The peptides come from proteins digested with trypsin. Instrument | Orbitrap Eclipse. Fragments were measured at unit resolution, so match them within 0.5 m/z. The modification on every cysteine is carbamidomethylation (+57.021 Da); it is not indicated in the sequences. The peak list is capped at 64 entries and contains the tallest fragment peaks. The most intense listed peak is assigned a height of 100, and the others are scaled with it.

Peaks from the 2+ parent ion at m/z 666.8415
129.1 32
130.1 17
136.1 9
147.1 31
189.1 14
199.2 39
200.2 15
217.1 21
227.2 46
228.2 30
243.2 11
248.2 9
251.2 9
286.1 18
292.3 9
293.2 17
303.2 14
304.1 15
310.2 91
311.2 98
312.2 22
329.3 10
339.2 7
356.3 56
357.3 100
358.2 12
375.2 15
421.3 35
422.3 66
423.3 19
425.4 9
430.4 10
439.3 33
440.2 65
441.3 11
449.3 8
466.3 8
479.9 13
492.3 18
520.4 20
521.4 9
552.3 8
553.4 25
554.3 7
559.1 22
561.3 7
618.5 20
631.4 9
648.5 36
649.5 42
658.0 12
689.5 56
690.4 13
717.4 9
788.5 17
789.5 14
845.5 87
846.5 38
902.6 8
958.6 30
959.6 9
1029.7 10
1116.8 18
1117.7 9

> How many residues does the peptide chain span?
Length: 13 residues.

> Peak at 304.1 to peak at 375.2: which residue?
The gap amounts to 71.1; the matching residue is alanine (A) at residue mass 71.0.

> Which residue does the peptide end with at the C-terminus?
Lysine [K].

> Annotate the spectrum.
y1 +K at 147.1 | y2 +R at 303.2 | y5 +AED at 618.5 | y6 +A at 689.5 | y7 +V at 788.5 | y8 +G at 845.5 | y9 +L at 958.6 | y9(2+) at 479.9 | y10 +A at 1029.7 | y11 +S at 1116.8 | y11(2+) at 559.1 | b2 +SE at 217.1 | b3 +S at 304.1 | b4 +A at 375.2 | y1-H2O at 129.1 | b2-H2O at 199.2 | b3-H2O at 286.1 | b4-H2O at 357.3 | a2 at 189.1 | precursor-H2O(2+) at 658.0 | b4-H2O 13C at 358.2 | y6 13C at 690.4 | y8 13C at 846.5 | y9 13C at 959.6 | y11 13C at 1117.7

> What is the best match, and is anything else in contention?
1. SESALGVAAEDRK [secure]

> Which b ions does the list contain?
b2, b3 and b4.

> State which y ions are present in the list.
y1, y2, y5, y6, y7, y8, y9, y10 and y11.

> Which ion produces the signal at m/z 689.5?
Ion: y6. m/z: 689.5. Corresponds to the last 6 residues (AAEDRK), charge 1+.